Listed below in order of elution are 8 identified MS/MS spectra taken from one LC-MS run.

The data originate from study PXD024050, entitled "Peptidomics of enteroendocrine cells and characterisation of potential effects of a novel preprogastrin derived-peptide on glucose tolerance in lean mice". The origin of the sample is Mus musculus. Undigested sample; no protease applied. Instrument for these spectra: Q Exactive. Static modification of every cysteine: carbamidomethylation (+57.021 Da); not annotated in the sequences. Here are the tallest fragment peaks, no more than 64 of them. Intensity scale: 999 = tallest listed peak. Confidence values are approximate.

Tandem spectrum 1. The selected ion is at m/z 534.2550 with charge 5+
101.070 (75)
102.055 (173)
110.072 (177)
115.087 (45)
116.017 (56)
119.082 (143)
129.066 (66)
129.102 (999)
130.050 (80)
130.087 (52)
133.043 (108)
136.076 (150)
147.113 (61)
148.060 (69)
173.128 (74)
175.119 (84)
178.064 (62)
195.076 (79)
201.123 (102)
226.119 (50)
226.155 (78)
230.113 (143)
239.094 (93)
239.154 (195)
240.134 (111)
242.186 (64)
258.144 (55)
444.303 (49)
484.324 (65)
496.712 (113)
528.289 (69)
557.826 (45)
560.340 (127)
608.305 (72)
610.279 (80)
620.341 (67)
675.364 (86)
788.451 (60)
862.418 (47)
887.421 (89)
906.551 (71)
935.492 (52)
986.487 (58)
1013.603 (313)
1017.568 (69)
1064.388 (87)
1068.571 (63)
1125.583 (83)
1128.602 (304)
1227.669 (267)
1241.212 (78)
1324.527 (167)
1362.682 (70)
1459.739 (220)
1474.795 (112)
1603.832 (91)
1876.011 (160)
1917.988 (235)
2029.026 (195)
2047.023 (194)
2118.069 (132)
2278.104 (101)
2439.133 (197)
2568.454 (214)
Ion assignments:
  147.113 y1
  560.340 y5
  675.364 y6
  788.451 y7
  1013.603 y9
  557.826 y10++
  1474.795 y13
  1603.832 y14
  1917.988 y17
  2047.023 y18
  2118.069 y19
  2278.104 y20
  230.113 b2
  129.102 y1-H2O
  130.087 y1-NH3
  258.144 y2-H2O
  2029.026 y18-H2O
  101.070 imm. Q
  102.055 imm. E
  133.043 imm. C(cam)
Peptide matches:
#1 TQCCAEADKESCLTPKLDGVKEK | 99%
Backbone bonds with an ion: 13 of 22; Protein's organism: Mus musculus

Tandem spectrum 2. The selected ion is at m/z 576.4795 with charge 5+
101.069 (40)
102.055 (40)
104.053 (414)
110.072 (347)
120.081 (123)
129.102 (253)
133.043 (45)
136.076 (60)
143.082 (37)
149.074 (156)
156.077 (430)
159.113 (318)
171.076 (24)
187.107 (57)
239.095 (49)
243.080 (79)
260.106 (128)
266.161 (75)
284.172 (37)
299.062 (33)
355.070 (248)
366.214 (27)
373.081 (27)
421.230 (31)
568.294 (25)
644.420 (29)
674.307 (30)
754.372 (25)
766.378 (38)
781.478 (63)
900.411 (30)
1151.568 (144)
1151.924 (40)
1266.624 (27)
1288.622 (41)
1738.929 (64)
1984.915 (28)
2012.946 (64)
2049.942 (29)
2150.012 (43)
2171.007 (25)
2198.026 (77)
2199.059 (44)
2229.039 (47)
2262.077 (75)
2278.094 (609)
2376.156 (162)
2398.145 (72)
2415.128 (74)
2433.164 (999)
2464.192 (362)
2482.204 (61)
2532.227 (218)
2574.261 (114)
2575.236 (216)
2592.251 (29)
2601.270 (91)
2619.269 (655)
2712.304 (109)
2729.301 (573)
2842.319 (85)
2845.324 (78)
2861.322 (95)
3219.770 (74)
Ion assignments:
  156.077 y1
  284.172 y2
  421.230 y3
  568.294 y4
  900.411 y7
  2262.077 y18
  2376.156 y19
  2433.164 y20
  2532.227 y21
  1266.624 y21++
  2619.269 y22
  260.106 b2
  266.161 y2-H2O
  2415.128 y20-H2O
  2601.270 y22-H2O
  2729.301 y23-H2O
  243.080 b2-NH3
  159.113 int. SV-CO
  187.107 int. SV
  101.069 imm. Q
  102.055 imm. E
  104.053 imm. M
  110.072 imm. H
  120.081 imm. F
  133.043 imm. C(cam)
Peptide matches:
#1 MQSVGNMRKCSTSRLLEACTFHKH | 90%
Backbone bonds with an ion: 10 of 23; Protein's organism: Mus musculus

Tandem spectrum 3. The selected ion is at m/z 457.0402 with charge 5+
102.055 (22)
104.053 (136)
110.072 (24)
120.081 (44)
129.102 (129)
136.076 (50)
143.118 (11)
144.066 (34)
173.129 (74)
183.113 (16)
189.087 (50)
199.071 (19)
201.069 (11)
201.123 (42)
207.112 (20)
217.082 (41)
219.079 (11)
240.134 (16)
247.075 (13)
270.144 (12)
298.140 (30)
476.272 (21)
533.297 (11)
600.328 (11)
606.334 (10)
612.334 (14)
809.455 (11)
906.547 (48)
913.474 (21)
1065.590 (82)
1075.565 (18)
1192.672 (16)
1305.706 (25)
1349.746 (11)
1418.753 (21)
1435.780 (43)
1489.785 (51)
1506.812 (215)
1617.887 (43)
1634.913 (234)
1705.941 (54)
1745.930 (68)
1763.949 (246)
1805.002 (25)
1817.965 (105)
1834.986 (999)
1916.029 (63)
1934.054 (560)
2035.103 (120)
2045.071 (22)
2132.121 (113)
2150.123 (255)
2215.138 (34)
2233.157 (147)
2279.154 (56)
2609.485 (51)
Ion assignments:
  1065.590 y8
  533.297 y8++
  1435.780 y11
  1506.812 y12
  1634.913 y13
  1763.949 y14
  1834.986 y15
  612.334 y15+++
  1934.054 y16
  2035.103 y17
  2150.123 y18
  1075.565 y18++
  247.075 b2
  1418.753 y11-NH3
  1489.785 y12-NH3
  1617.887 y13-NH3
  1745.930 y14-H2O
  1817.965 y15-NH3
  1916.029 y16-H2O
  2132.121 y18-H2O
  2045.071 b17-H2O
  219.079 a2
  173.129 int. TV-CO
  183.113 int. TV-H2O
  189.087 int. DT-CO
  199.071 int. DT-H2O
  201.123 int. TV
  217.082 int. DT
  476.272 int. YRR
  102.055 imm. E
  104.053 imm. M
  136.076 imm. Y
Peptide matches:
#1 MDTVAEKALQEYRRKSRAE | 99%
Backbone bonds with an ion: 9 of 18; Protein's organism: Mus musculus

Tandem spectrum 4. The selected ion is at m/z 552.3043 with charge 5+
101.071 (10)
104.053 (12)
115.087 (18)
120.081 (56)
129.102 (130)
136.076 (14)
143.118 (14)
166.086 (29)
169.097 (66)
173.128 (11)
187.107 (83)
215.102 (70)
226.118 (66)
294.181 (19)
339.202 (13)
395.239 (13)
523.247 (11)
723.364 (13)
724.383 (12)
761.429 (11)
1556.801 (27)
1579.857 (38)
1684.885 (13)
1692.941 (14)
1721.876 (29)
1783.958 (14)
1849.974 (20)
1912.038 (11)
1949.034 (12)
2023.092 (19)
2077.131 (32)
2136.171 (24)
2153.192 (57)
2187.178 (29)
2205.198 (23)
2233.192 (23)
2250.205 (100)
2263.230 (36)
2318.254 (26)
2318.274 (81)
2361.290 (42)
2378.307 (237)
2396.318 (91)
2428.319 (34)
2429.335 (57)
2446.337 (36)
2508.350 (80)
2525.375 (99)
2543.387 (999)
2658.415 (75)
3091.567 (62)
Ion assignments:
  166.086 y1
  294.181 y2
  523.247 y4
  723.364 y6
  1721.876 y14
  1849.974 y15
  1949.034 y16
  2077.131 y17
  2205.198 y18
  2318.274 y19
  2446.337 y20
  2543.387 y21
  2658.415 y22
  215.102 b2
  2187.178 y18-H2O
  2428.319 y20-H2O
  2525.375 y21-H2O
  187.107 a2
  226.118 int. PQ
  339.202 int. PQI
  101.071 imm. Q
  120.081 imm. F
  2429.335 y20-H2O isotope
Peptide matches:
#1 VDPQIQKVKSQEREQIKSLNDKF | 99%
Backbone bonds with an ion: 13 of 22; Protein's organism: Mus musculus

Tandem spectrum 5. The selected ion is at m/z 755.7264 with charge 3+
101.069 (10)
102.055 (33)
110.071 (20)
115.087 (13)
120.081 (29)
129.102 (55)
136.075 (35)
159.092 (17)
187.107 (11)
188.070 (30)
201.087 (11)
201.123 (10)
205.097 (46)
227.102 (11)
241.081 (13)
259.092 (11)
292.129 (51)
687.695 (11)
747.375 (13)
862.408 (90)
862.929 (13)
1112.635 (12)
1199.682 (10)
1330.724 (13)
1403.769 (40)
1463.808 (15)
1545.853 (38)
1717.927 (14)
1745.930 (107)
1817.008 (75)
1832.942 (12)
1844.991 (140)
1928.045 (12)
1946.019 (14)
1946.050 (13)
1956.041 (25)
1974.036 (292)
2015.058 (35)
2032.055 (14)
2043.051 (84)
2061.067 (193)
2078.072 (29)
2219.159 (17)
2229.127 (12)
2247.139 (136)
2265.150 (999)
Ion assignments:
  205.097 y1
  292.129 y2
  1403.769 y12
  747.375 b6
  862.408 b7
  1330.724 b11
  1545.853 b13
  1745.930 b15
  1844.991 b16
  1974.036 b17
  2061.067 b18
  120.081 b2-NH3++
  1956.041 b17-H2O
  2043.051 b18-H2O
  1717.927 a15
  1817.008 a16
  1946.050 a17
  2265.150 precursor
  201.087 int. AE
  102.055 imm. E
  136.075 imm. Y
  159.092 imm. W
Peptide matches:
#1 VRAQYEDIARKSKAEVESW | 90%
Backbone bonds with an ion: 8 of 18; Protein's organism: Mus musculus

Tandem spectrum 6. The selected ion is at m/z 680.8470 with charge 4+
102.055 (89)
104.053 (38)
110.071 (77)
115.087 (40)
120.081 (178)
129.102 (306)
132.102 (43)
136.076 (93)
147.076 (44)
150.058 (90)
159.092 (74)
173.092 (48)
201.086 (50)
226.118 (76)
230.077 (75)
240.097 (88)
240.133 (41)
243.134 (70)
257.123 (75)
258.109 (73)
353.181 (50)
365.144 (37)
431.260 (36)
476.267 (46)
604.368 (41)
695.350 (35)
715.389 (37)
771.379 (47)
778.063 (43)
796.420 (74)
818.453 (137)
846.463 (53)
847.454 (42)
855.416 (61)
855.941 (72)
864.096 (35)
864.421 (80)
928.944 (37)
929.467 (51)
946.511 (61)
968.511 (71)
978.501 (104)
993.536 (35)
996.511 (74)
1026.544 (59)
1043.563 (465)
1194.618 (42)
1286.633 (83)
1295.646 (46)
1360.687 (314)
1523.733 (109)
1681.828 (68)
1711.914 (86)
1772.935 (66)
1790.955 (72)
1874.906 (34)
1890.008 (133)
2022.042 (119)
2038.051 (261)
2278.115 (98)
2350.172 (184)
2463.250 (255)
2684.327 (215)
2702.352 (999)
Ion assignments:
  132.102 y1
  476.267 y4
  604.368 y5
  846.463 y7
  993.536 y8
  2350.172 y19
  2463.250 y20
  258.109 b2
  771.379 b13++
  864.421 b14++
  1874.906 b15
  243.134 y2-H2O
  715.389 y6-NH3
  240.097 b2-H2O
  353.181 b3-H2O
  1194.618 b10-H2O
  1523.733 b13-H2O
  855.416 b14-H2O++
  928.944 b15-H2O++
  1286.633 b21-NH3++
  102.055 a1
  1360.687 precursor++
  120.081 imm. F
  159.092 imm. W
Peptide matches:
#1 EQLAEKNRKDAEEWFNQKSKEL | 90%
Backbone bonds with an ion: 8 of 21; Protein's organism: Mus musculus

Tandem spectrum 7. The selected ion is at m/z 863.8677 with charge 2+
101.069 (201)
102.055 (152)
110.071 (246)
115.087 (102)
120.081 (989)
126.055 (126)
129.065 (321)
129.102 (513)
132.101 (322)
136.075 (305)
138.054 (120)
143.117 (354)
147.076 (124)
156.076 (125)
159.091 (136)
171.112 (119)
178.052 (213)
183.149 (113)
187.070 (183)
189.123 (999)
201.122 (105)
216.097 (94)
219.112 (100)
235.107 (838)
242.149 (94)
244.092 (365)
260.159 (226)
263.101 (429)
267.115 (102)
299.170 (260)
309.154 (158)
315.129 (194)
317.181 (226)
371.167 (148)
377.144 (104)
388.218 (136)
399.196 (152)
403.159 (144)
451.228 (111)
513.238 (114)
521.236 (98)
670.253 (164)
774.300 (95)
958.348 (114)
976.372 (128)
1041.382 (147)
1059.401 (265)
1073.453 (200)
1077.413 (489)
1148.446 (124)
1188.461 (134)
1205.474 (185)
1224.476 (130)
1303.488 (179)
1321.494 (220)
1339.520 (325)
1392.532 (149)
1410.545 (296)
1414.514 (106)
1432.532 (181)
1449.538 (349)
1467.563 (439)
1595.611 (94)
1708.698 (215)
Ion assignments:
  132.101 y1
  189.123 y2
  260.159 y3
  317.181 y4
  388.218 y5
  263.101 b2
  377.144 b3
  976.372 b9
  1077.413 b10
  1224.476 b11
  1339.520 b12
  670.253 b12++
  1410.545 b13
  1467.563 b14
  1595.611 b16
  171.112 y2-H2O
  242.149 y3-H2O
  299.170 y4-H2O
  958.348 b9-H2O
  1059.401 b10-H2O
  1321.494 b12-H2O
  1392.532 b13-H2O
  1449.538 b14-H2O
  235.107 a2
  129.065 int. AG
  187.070 int. DA
  244.092 int. DAG
  315.129 int. DAGA
  110.071 imm. H
  120.081 imm. F
Peptide matches:
#1 DFNSNSHSSTFDAGAGI | 99%
Backbone bonds with an ion: 10 of 16

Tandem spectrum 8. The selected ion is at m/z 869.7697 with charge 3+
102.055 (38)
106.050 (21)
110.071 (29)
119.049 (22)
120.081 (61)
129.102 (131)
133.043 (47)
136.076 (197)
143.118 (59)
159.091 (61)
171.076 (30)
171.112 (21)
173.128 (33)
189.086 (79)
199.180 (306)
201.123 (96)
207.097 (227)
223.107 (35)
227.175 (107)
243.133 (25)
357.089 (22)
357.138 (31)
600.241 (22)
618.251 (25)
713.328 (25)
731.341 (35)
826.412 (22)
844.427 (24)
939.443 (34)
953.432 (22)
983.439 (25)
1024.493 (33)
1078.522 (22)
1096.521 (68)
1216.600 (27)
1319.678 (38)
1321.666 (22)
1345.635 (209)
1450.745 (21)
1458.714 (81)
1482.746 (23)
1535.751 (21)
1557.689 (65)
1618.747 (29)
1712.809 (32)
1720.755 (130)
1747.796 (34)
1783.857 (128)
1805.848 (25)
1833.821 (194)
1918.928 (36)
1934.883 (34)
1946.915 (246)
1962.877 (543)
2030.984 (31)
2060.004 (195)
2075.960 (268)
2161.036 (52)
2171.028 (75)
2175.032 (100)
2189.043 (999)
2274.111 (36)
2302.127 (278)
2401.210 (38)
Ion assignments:
  106.050 y1
  207.097 y2
  227.175 b2
  731.341 b7
  844.427 b8
  1078.522 b10
  1321.666 b12
  1712.809 b15
  1783.857 b16
  1946.915 b17
  2060.004 b18
  2189.043 b19
  2302.127 b20
  2401.210 b21
  189.086 y2-H2O
  713.328 b7-H2O
  826.412 b8-H2O
  2171.028 b19-H2O
  199.180 a2
  1918.928 a17
  143.118 int. IG-CO
  171.112 int. IG
  173.128 int. VT-CO
  201.123 int. VT
  243.133 int. LE
  102.055 imm. E
  110.071 imm. H
  133.043 imm. C(cam)
  136.076 imm. Y
Peptide matches:
#1 IIGGTECIPHSRPYMAYLEIVTS | 99%
Backbone bonds with an ion: 13 of 22; Protein's organism: Mus musculus